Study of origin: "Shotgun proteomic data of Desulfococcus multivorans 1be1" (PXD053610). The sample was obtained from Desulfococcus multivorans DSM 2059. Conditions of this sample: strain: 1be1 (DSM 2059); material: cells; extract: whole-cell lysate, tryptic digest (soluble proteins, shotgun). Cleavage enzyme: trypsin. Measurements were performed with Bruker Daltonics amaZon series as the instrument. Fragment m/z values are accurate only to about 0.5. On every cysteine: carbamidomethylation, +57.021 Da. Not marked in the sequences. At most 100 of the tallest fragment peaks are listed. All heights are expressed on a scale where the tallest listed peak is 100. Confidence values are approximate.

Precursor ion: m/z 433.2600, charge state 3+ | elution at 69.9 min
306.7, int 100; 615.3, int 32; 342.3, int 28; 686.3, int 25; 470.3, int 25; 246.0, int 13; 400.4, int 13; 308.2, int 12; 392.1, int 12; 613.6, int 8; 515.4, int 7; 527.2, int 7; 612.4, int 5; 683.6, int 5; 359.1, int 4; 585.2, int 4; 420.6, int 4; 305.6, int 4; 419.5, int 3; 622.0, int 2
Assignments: y2 (246.0), y3 (359.1), y5 (515.4), y6 (612.4), y6(2+) (306.7), y7(2+) (342.3), b5 (615.3), b5(2+) (308.2), b6 (686.3), b8(2+) (420.6), b9(2+) (470.3), y8(2+) or b7(2+) (392.1)
Best hit: RVEMVAPGVIAR (secure, 99%)
Calculated mass: 1296.7336 Da | Mass error: +18.9 ppm | Intensity explained: 86% | Backbone bonds with an ion: 6 of 11 | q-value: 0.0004 | Source protein: ATP synthase subunit alpha (atpA, S7UXU7) | Position in protein: 128-139 | Measured neutral mass: 1296.758 Da | Residues the ladder does not order: R1-V5, A11-R12